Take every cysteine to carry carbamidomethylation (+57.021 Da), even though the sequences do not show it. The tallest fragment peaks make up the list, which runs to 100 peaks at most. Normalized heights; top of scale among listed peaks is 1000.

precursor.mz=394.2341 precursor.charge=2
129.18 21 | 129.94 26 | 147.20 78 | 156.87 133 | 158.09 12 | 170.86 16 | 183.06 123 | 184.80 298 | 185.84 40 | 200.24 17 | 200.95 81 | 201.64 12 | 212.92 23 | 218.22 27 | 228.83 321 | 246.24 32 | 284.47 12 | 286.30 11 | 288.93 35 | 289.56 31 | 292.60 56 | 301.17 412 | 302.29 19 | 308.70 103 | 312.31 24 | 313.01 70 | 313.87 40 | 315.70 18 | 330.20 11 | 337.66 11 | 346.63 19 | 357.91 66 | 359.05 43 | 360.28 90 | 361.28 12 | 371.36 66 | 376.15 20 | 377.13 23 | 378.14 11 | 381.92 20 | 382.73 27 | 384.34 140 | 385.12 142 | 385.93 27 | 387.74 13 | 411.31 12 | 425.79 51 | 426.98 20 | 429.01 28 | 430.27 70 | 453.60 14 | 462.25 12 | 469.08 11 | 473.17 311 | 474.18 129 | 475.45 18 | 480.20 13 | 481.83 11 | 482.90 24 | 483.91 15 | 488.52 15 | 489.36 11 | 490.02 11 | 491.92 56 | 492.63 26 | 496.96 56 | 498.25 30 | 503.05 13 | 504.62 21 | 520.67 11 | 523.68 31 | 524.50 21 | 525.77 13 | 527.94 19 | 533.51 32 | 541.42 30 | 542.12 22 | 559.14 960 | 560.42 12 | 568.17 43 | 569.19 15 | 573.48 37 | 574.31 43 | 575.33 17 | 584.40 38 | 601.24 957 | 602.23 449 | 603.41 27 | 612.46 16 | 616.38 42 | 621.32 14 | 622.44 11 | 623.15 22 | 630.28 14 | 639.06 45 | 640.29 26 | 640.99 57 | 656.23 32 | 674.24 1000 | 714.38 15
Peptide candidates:
- IDEAIVK - 0.98
Molecular formula: C35H62N8O12
Calculated mass: 786.4487 Da
Explained intensity: 35%
Backbone bonds with an ion: 4 of 6
From protein: 23S rRNA m(5)U-1939 methyltransferase (C8U37_10689, A0A2T5IMB5)
Organism: Trichococcus patagoniensis
Observed mass: 786.454 Da
Order not shown by the fragments: I5-K7
Fragment matches: 430.27 y4 | 559.14 y5 | 674.24 y6 | 228.83 b2 | 357.91 b3 | 429.01 b4 | 129.94 y1-NH3 | 656.23 y6-H2O | 623.15 b6-H2O | 200.95 a2 | 385.12 parent-H2O^2+

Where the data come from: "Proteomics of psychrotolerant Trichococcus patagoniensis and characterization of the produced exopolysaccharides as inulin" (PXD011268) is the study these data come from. The biological material was derived from Trichococcus patagoniensis. The sample: strain: DSM 18806T; material: cells; treatment: growth at 0 °C; extract: French press lysate, in-gel tryptic digest; fraction: gel slice c. Protein cleavage by trypsin. How were the spectra acquired? On LTQ Orbitrap, using CID. Fragment m/z values are accurate only to about 0.5.